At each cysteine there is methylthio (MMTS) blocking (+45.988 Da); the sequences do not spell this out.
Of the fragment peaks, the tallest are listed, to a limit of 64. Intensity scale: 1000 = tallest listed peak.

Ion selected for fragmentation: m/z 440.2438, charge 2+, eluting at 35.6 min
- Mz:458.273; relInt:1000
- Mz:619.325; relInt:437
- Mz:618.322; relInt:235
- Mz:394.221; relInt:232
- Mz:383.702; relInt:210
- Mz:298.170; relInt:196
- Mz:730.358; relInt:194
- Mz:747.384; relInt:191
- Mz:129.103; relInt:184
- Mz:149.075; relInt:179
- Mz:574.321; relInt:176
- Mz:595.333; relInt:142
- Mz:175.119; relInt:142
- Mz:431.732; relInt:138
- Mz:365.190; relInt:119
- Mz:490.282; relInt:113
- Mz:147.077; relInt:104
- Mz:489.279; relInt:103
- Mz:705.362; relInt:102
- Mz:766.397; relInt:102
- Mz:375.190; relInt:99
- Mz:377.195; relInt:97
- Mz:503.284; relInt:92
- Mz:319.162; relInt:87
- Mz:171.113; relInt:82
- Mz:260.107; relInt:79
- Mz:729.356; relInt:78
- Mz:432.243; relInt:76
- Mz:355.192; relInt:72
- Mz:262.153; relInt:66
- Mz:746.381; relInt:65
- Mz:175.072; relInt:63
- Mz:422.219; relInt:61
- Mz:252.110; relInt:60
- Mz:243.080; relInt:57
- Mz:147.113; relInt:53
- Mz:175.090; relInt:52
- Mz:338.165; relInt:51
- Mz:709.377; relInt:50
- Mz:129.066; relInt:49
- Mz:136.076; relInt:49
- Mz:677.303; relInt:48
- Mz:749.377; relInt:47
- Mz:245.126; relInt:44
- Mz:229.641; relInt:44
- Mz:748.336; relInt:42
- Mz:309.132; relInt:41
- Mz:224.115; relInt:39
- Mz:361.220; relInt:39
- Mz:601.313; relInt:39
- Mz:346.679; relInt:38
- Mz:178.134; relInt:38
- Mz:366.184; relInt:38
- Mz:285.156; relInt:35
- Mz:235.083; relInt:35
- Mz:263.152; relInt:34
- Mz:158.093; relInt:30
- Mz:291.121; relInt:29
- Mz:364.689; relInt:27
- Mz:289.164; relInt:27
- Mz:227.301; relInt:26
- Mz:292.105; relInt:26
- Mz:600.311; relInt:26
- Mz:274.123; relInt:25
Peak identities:
  175.12 y1 +R
  262.15 y2 +S
  361.22 y3 +V
  458.27 y4 +P
  229.64 y4++
  595.33 y5 +H
  298.17 y5++
  709.38 y6 +N
  355.19 y6++
  766.40 y7 +G
  383.70 y7++
  171.11 b2 +LG
  285.16 b3 +N
  422.22 b4 +H
  158.09 y1-NH3
  245.13 y2-NH3
  289.16 y5-H2O++
  346.68 y6-NH3++
  749.38 y7-NH3
  375.19 y7-NH3++
  601.31 b6-NH3
  394.22 a4
  431.73 precursor-NH3++
  224.12 internal NH-CO
  252.11 internal NH
  309.13 internal GNH
Proposed sequence: LGNHPVSR [99%]
Modified residues: none
Matched intensity: 47%
Backbone bonds with an ion: 7 of 7
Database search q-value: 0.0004
Specificity: one end was not made by the enzyme

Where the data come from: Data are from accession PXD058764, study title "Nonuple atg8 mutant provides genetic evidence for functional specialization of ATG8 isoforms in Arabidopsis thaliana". The analysed material came from Arabidopsis thaliana. Sample details: strain: Col-0; material: seedlings, 7-day-old; extract: streptavidin pull-down of biotinylated proteins, on-bead trypsin digest. The proteins had been digested by trypsin. Fragmentation by HCD; spectra measured on Orbitrap Exploris 480.